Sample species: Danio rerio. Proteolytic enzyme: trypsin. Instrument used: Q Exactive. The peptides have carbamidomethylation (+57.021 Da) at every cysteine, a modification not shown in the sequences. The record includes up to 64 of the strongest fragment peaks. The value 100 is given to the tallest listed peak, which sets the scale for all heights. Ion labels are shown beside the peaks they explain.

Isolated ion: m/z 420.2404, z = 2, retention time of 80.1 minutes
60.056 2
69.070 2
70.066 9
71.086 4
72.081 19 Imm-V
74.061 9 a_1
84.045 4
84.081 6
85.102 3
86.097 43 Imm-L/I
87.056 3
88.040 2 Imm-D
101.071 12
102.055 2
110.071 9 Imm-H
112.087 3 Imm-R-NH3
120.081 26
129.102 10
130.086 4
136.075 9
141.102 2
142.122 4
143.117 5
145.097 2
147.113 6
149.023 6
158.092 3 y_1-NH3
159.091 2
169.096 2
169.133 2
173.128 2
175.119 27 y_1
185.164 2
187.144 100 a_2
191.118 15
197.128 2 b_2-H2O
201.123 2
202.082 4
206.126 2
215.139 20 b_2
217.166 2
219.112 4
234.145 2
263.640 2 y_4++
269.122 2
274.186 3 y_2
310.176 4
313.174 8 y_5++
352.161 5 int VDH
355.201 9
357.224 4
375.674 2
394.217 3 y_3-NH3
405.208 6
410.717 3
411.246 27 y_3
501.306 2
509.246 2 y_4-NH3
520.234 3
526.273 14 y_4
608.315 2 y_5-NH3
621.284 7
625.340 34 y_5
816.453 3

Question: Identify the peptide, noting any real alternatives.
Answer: {"TIVDHVR": 0.99}